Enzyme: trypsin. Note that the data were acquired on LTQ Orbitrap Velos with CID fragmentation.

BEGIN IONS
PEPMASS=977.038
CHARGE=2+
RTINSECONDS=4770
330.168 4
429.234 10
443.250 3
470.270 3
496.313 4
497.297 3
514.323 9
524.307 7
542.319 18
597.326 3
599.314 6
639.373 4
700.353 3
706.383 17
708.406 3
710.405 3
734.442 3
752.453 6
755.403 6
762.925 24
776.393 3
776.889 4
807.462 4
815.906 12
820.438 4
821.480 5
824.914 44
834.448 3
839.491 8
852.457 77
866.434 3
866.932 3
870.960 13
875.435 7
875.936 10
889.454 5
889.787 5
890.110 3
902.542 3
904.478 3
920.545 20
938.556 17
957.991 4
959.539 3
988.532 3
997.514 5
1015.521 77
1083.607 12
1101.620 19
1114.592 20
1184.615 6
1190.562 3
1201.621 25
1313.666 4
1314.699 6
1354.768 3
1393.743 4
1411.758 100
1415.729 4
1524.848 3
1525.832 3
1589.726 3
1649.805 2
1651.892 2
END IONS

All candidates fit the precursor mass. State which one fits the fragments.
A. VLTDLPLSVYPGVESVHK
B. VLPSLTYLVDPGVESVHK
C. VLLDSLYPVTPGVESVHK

The answer is A, VLTDLPLSVYPGVESVHK. Series b and y, matched ions: 22 for A, 7 for B and 7 for C.

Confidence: 99%
Ion assignments:
m/z 330.168: int LTD
m/z 429.234: b4
m/z 443.250: int LTDL
m/z 470.270: y4
m/z 514.323: a5
m/z 524.307: b5-H2O
m/z 542.319: b5
m/z 599.314: y5
m/z 639.373: b6
m/z 706.383: y13++
m/z 734.442: b7-H2O
m/z 752.453: b7
m/z 755.403: y7
m/z 762.925: y14++
m/z 820.438: y15++
m/z 821.480: b8-H2O
m/z 834.448: y8-H2O
m/z 839.491: b8
m/z 852.457: y8
m/z 870.960: y16++
m/z 920.545: b9-H2O
m/z 938.556: b9
m/z 997.514: y9-H2O
m/z 1015.521: y9
m/z 1083.607: b10-H2O
m/z 1101.620: b10
m/z 1114.592: y10
m/z 1201.621: y11
m/z 1314.699: y12
m/z 1354.768: b13
m/z 1393.743: y13-H2O
m/z 1411.758: y13
m/z 1524.848: y14
m/z 1651.892: b16-H2O